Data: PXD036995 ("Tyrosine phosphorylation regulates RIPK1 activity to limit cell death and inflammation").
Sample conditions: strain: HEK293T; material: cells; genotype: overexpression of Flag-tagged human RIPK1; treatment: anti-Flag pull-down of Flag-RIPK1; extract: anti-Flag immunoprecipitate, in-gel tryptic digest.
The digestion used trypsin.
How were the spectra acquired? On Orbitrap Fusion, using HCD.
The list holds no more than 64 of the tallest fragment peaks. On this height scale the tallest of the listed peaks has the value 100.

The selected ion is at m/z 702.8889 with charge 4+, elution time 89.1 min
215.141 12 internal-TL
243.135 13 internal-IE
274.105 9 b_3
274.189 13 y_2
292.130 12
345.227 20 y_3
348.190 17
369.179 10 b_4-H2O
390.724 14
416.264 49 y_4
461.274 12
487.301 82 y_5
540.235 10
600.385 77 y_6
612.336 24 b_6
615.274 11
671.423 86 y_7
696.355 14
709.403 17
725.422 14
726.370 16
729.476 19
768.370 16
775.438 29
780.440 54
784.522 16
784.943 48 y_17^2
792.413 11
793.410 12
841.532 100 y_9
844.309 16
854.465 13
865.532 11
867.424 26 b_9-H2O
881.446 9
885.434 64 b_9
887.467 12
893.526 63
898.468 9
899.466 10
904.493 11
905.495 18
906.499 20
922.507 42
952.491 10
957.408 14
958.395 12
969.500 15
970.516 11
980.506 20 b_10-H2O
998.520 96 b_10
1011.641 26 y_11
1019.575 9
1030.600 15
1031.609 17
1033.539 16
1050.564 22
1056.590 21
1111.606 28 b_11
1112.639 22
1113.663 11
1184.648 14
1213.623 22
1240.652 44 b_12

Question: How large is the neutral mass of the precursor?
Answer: (m/z − 1.00728) × 4 = 2807.526 Da.

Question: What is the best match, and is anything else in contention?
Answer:
1. DGTLKPGDTIIEPTSGNTGIGLALAAAVR | very high, 99%

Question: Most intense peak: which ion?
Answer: Identity of m/z 841.532: y_9 - the last 9 residues (GLALAAAVR), charge 1+.

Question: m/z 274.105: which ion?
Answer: The annotation at m/z 274.105 is b_3, which stands for the first 3 residues (DGT), charge 1+.

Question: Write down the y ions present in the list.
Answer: y2, y3, y4, y5, y6, y7, y9, y11 and y17.